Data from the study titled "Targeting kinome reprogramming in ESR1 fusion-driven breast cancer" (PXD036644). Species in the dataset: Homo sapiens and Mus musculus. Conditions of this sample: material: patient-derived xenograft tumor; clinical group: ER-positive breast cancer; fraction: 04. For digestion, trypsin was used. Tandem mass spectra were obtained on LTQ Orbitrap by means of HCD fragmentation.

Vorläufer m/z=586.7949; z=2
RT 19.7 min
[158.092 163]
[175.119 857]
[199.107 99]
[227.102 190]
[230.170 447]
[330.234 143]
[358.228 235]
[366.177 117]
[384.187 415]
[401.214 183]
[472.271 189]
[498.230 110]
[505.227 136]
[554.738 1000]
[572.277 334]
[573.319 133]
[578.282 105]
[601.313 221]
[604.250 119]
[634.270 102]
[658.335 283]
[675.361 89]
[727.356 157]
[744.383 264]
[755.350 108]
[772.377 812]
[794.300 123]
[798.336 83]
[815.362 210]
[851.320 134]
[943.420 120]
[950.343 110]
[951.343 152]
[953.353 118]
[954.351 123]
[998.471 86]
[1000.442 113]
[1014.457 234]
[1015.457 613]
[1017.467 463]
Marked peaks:
175.119	y1
401.214	y3
572.277	y5
815.362	y7
358.228	b1
472.271	b2
601.313	b3
658.335	b4
772.377	b5
998.471	b7
158.092	y1-17
384.187	y3-17
498.230	y4-17
798.336	y7-17
755.350	b5-17
330.234	a1
573.319	a3
744.383	a5
578.282	parent-17^2+
199.107	internal PE-28
227.102	internal PE
230.170	cleaved tag
Rank 1: [+229.1629]-QNEGNPER (confidence 0.99)
Mods: a TMT 6/10/11-plex tag on the N-terminus; Formula: C44[13C]4H78N15[15N]O18; Precursor mass error: -2.7 ppm; Intensity explained: 58%; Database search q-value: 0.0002; Taxon: Homo sapiens; Measured neutral mass: 1171.575 Da